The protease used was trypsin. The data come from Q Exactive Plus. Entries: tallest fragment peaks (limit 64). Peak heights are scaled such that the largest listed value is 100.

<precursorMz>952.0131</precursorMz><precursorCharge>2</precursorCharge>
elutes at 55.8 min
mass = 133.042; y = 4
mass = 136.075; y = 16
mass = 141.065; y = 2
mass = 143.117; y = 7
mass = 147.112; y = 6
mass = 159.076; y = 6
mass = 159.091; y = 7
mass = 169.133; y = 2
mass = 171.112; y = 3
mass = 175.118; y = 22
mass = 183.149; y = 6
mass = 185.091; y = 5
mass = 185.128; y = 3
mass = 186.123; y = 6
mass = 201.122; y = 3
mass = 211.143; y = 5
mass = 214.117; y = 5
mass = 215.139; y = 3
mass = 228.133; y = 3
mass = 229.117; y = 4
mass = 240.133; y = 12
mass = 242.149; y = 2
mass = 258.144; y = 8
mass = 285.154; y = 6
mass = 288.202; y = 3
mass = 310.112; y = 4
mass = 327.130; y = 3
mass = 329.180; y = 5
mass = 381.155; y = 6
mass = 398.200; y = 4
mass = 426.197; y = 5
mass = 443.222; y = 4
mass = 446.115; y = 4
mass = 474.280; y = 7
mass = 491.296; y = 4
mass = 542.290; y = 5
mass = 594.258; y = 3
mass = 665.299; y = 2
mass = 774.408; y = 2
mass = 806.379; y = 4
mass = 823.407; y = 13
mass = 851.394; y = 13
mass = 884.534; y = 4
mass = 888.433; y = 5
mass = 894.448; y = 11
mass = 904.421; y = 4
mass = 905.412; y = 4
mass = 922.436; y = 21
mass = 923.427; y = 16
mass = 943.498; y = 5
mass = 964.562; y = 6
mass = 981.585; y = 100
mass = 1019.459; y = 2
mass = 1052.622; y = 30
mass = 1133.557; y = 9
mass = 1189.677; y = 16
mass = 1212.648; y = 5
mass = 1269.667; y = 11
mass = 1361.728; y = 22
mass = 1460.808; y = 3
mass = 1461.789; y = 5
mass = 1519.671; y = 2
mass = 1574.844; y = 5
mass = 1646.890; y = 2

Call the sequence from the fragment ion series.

With m/z 952.0131 and charge 2+, the precursor has a neutral mass of 1902.012 Da.

Series: y; read from: C-terminus; start: water plus a proton (19.018):
y1 175.118: +156.100 = R
y2 288.202: +113.084 = L/I
y3 474.280: +186.078 = W
y? 884.534: +410.254 = a stretch of undetermined residues
y? 981.585: +97.051 = P
y? 1052.622: +71.037 = A
y? 1189.677: +137.055 = H
y? 1361.728: +172.051 = D(+57.02)
y? 1460.808: +99.080 = V
y? 1574.844: +114.036 = N
Delta mass, final y ion to intact peptide (MH+): 328.17 = a stretch of undetermined residues

Beginning at a proton (1.007), read the b ions from the N-terminus:
b2 159.076: +158.069 = a gap (could be A + S, or G + T, in either order)
b3 258.144: +99.068 = V
b4 329.180: +71.036 = A
b5 443.222: +114.042 = N
b6 542.290: +99.068 = V
b? 851.394: +309.104 = a stretch of undetermined residues
b? 922.436: +71.042 = A

Combined: {158.069}VANVD[+57.0215]HAP{410.254}WLR. These steps give only the mass of each gap. Any L could be I.

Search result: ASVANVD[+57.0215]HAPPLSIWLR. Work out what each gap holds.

158.069: AS, 158.069 by calculation
410.254: PLSI, 410.253 by calculation
Its calculated mass is 1902.011 Da, and the precursor gives 1902.012.

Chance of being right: 0.90
Fragment annotation: {"y8": 981.585, "y9": 1052.622, "y1": 175.118, "y11": 1361.728, "b9": 922.436, "y10": 1189.677, "a8": 823.407, "b8": 851.394, "b3-H2O": 240.133, "b3": 258.144, "imm(W)": 159.091, "int. VA-CO": 143.117, "y3": 474.280, "y8-NH3": 964.562, "int. VAN": 285.154, "int. NV-CO": 186.123, "b2": 159.076, "int. PL-CO": 183.149, "b8++": 426.197, "b4": 329.180, "y13": 1574.844, "prec-NH3++": 943.498, "int. PL": 211.143, "b6": 542.290, "int. NV": 214.117, "int. D[+57.0215]H": 310.112, "y7": 884.534, "y8++": 491.296, "b5": 443.222, "b9-NH3": 905.412, "b9-H2O": 904.421, "y12": 1460.808, "y2": 288.202, "int. LS": 201.122, "int. VA": 171.112, "b2-H2O": 141.065}